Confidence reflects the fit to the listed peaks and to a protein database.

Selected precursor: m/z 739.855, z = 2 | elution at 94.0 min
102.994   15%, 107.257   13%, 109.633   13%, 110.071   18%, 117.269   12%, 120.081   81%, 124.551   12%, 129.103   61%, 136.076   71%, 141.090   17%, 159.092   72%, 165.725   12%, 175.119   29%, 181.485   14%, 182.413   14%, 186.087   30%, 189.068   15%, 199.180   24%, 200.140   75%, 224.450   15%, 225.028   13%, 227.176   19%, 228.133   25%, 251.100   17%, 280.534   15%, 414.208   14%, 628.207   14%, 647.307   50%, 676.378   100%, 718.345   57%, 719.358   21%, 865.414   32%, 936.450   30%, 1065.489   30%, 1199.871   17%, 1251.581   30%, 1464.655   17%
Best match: NLWEAFAGESQAR
Chance of being right: 99%
PTMs: none
Matched intensity: 47%
Cleavages seen: 7 of 12
Neutral mass: 1477.695 Da
Order not shown by the fragments: N1-L2, G8-A12
Peaks accounted for: F immonium (120.081) | W immonium (159.092) | y(1) (175.119) | a(2) (200.140) | b(2) (228.133) | b(3) (414.208) | y(6) (647.307) | y(7) (718.345) | y(8) (865.414) | y(9) (936.450) | y(10) (1065.489) | y(11) (1251.581)

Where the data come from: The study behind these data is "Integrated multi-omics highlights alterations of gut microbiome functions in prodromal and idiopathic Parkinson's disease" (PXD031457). Experimental condition: organism: human gut metagenome; material: feces. Enzyme: trypsin. Data were collected on Q Exactive HF.